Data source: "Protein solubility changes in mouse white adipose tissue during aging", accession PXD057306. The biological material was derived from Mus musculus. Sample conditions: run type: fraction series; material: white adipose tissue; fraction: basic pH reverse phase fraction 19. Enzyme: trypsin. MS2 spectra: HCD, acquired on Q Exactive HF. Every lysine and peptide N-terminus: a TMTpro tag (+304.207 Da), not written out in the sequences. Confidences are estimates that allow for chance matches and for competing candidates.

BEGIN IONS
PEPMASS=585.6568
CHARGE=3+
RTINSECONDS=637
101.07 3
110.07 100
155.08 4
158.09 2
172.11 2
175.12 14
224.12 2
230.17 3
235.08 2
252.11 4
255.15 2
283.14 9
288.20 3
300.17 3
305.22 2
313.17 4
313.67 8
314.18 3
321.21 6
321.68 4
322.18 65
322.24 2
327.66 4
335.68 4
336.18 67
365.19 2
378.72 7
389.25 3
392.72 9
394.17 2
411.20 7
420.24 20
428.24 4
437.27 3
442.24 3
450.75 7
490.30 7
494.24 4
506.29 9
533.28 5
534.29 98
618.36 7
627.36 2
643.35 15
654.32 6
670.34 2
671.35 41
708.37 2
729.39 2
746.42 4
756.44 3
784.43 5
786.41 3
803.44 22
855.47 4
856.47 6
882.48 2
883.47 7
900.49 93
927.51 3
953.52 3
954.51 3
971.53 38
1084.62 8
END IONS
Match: DNHLAPGQQTTLR 0.99
Formula: C68[13C]7H124N22[15N]2O24
Calculated mass: 1753.9396 Da
Cleavages seen: 12 of 12
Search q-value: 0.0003
Species: Mus musculus
Precursor neutral mass: 1753.949 Da
Stretches of unproven order: none
Peak labels: 110.07 is H immonium, 534.29 is b2, 900.49 is y8, 336.18 is b3^2, 671.35 is b3, 971.53 is y9, 803.44 is y7, 420.24 is b1, 643.35 is a3, 175.12 is y1, 506.29 is a2, 392.72 is b4^2, 283.14 is int. PGQ, 1084.62 is y10, 450.75 is y8^2, 490.30 is y4, 411.20 is int. PGQQ, 883.47 is y8-17, 618.36 is y5, 654.32 is b3-17, 784.43 is b4, 327.66 is b3-17^2, 428.24 is b5^2, 252.11 is int. NH, 855.47 is b5, 746.42 is y6, 155.08 is int. PG, 288.20 is y2, 389.25 is y3, 954.51 is y9-17, 786.41 is y7-17, 756.44 is a4, 953.52 is y9-18, 101.07 is Q immonium, 442.24 is y8-17^2, 882.48 is y8-18, 158.09 is y1-17, 224.12 is int. NH-28, 365.19 is int. NHL, 305.22 is tag ion, 729.39 is y6-17